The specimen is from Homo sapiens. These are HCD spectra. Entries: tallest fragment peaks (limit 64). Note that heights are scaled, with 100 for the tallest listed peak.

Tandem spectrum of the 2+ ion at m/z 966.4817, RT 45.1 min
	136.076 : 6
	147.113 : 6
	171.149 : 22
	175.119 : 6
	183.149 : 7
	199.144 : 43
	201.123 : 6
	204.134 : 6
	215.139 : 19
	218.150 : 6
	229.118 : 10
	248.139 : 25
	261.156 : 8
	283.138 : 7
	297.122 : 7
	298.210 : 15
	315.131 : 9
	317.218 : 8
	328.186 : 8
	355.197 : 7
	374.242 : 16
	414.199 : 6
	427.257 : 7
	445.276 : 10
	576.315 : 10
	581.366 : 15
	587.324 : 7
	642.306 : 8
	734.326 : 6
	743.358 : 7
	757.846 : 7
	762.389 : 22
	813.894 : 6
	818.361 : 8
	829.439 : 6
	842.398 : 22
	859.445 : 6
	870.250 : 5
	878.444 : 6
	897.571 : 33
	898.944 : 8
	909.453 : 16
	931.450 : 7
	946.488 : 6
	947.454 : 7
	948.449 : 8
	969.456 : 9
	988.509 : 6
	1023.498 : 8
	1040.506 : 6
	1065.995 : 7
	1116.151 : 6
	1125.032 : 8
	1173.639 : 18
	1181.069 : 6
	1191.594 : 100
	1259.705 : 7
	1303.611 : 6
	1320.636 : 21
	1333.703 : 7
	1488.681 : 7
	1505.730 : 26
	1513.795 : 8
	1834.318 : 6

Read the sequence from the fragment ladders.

With a charge of 2+, the precursor at m/z 966.4817 amounts to 1930.949 Da as a neutral molecule.

From the C-terminus, the y series, with water plus one proton (19.018) as its origin:
y1 147.113: +128.095 = K
y2 204.134: +57.021 = G
y3 261.156: +57.022 = G
y4 374.242: +113.086 = L/I
y5 445.276: +71.034 = A
y6 576.315: +131.039 = M
y7 762.389: +186.074 = W
y 1191.594: +429.205 = residues left unassigned
y 1320.636: +129.042 = E
y 1505.730: +185.094 = a mass that would fit A + N, or G + Q
Difference between MH+ and the last y ion: 426.23 = residues left unassigned

Starting from a proton (1.007), the b series reads from the N-terminus:
b2 199.144: +198.137 = a gap consistent with V + V
b3 298.210: +99.066 = V
b4 427.257: +129.047 = E
b 909.453: +482.196 = residues left unassigned
b 1023.498: +114.045 = N

Joining the ladders at b 909.453 and y 1191.594: 168.08 = a mass that would fit A + P
Joining the ladders at b 1023.498 and y 762.389: 147.08 = F

These singly charged ions give only part of the sequence: [198.137]VE[185.094]E[168.08]NFWMALGGK. L = Leu or Ile.

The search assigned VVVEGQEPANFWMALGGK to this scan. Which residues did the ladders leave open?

VV accounts for the 198.137 gap (calc. 198.137).
GQ accounts for the 185.094 gap (calc. 185.080).
PA accounts for the 168.08 gap (calc. 168.090).
The peptide's calculated mass is 1930.961 Da.

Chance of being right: 0.90
Annotation:
147.11	y1
171.15	a2
199.14	b2
201.12	int. VE-CO
204.13	y2
229.12	int. VE
261.16	y3
283.14	int. PAN
298.21	b3
315.13	int. EGQ
328.19	int. VVE
374.24	y4
414.20	int. VEGQ
427.26	b4
445.28	y5
576.32	y6
762.39	y7
909.45	b9
1023.50	b10
1191.59	y11
1303.61	y12-NH3
1320.64	y12
1488.68	y14-NH3
1505.73	y14